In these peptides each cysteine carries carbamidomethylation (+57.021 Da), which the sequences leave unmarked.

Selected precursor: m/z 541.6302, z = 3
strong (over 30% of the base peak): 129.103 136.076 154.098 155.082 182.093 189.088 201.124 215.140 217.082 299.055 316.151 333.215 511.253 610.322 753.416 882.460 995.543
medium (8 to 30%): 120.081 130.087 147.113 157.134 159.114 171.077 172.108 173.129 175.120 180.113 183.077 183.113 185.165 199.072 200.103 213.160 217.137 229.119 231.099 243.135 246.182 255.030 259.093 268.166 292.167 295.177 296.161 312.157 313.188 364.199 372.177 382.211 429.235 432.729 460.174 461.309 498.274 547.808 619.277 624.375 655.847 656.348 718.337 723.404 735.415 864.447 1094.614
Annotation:
* 129.103 = y1-H2O
* 130.087 = y1-NH3
* 136.076 = imm. Y
* 147.113 = y1
* 172.108 = a2
* 173.129 = int IS-CO
* 182.093 = b2-H2O
* 183.077 = b2-NH3
* 183.113 = int IS-H2O
* 185.165 = int VL-CO
* 189.088 = int SE-CO
* 199.072 = int SE-H2O
* 200.103 = b2
* 201.124 = int IS
* 213.160 = int VL
* 215.140 = int LE-CO
* 217.082 = int SE
* 229.119 = int EV
* 231.099 = int EE-CO
* 243.135 = int LE
* 246.182 = y2
* 259.093 = int EE
* 292.167 = int YK
* 295.177 = b3-H2O
* 296.161 = b3-NH3
* 313.188 = b3
* 316.151 = int SEV
* 333.215 = y3
* 372.177 = int LEE
* 382.211 = b4-H2O
* 429.235 = int ISEV
* 432.729 = y7-H2O++
* 461.309 = y4
* 498.274 = y8++
* 511.253 = b5-H2O
* 547.808 = y9++
* 610.322 = b6-H2O
* 624.375 = y5
* 655.847 = y11++
* 656.348 = y11++ 13C
* 723.404 = b7-H2O
* 753.416 = y6
* 864.447 = y7-H2O
* 882.460 = y7
* 995.543 = y8
* 1094.614 = y9
Best candidate: QAISEVLEEYKSVK, probability 0.99
Modifications: none
Formula: C72H119N17O25
Precursor mass error: +7.7 ppm
Explained intensity: 81%
Protein: Formyltetrahydrofolate dehydrogenase (MGAL_10B092201A, A0A8B6EX80)
Position in protein: 84-97
Taxon: Mytilus galloprovincialis

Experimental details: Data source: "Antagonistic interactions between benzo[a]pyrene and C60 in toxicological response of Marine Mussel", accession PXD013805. The sample comes from Mytilus galloprovincialis. Marine mussels were exposed for 3 days to benzo[a]pyrene, fullerene (nC60) or mixtures of benzo[a]pyrene with 1 mg/L nC60, against a DMSO vehicle control, to study the interaction of the two contaminants. Label-free shotgun proteomics of digestive gland tissue (3 pooled mussels per replicate) was used alongside DNA damage biomarkers and chemical uptake measurements. Sample conditions: material: digestive gland. Proteolytic enzyme: trypsin. MS/MS acquired on LTQ Orbitrap Velos.